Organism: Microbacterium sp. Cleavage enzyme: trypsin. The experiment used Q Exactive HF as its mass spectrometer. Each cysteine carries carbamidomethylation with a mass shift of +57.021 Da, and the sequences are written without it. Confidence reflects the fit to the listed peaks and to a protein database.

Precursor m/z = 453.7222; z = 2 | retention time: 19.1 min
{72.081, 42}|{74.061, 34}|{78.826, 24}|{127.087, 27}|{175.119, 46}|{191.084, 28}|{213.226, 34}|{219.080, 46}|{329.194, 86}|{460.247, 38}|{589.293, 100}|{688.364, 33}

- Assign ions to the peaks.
  175.12 → y1
460.25 → y4
589.29 → y5
688.36 → y6
219.08 → b2
191.08 → a2
72.08 → immonium V

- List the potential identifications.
  M(+15.99)AVEAVDR
Probability correct: 99%
Other contenders: nothing close

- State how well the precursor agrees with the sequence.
  The computed m/z is 453.7211; the error is therefore +2.4 ppm.

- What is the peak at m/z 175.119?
  mz=175.119; ion=y1; description=the last residue (R), charge 1+